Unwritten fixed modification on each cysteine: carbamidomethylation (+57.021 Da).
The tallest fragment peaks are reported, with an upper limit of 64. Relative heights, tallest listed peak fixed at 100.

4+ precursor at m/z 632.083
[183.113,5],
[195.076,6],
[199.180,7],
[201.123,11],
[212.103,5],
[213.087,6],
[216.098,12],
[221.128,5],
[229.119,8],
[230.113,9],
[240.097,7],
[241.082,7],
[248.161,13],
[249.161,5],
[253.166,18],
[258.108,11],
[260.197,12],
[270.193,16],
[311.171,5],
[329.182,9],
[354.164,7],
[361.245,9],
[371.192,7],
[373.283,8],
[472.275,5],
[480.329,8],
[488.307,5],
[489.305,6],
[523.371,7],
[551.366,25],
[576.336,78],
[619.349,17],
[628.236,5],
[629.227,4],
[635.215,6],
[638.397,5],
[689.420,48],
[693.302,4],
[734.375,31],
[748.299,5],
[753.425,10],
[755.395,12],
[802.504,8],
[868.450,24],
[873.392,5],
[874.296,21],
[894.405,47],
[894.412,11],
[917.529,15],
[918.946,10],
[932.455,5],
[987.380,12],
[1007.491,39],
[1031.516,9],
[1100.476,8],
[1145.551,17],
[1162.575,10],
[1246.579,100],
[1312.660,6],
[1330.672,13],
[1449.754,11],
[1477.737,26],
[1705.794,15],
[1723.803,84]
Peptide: LRPLASDDYNKGFMDLLSQLTK
Confidence: 99%
Elemental formula: C112H181N29O35S; Theoretical neutral mass: 2524.2996 Da; Matched intensity: 54%; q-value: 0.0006; From protein: Glucosamine 6-phosphate N-acetyltransferase (NEMVEDRAFT_v1g107874, A7S7U8); Protein positions: 40-61; Organism: Nematostella vectensis; Observed mass: 2524.303 Da
Fragment assignments: y2 (248.161), y3 (361.245), y4 (489.305), y5 (576.336), y6 (689.420), y7 (802.504), y8 (917.529), b2 (270.193), b4 (480.329), b5 (551.366), b6 (638.397), b7 (753.425), b8 (868.450), b9 (1031.516), b10 (1145.551), b12 (1330.672), b13 (1477.737), b15 (1723.803), b16^2 (918.946), y4-17 (472.275), b2-17 (253.166), b12-18 (1312.660), b15-18 (1705.794), a5 (523.371), a13 (1449.754), int. LS-18 (183.113), int. LS (201.123), int. SQ (216.098), int. DL (229.119), int. LSQ-18 (311.171), int. LSQ (329.182)

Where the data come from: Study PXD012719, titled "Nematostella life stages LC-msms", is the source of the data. Sample: Nematostella vectensis. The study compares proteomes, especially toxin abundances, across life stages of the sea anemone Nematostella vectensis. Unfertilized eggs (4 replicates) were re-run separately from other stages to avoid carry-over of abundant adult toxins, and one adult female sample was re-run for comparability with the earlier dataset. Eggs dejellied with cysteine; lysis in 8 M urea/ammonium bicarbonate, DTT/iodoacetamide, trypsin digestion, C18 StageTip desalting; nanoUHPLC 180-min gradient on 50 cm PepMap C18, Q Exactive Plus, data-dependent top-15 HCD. The proteins had been digested by trypsin. Note that fragments of known charge are reported as if singly charged.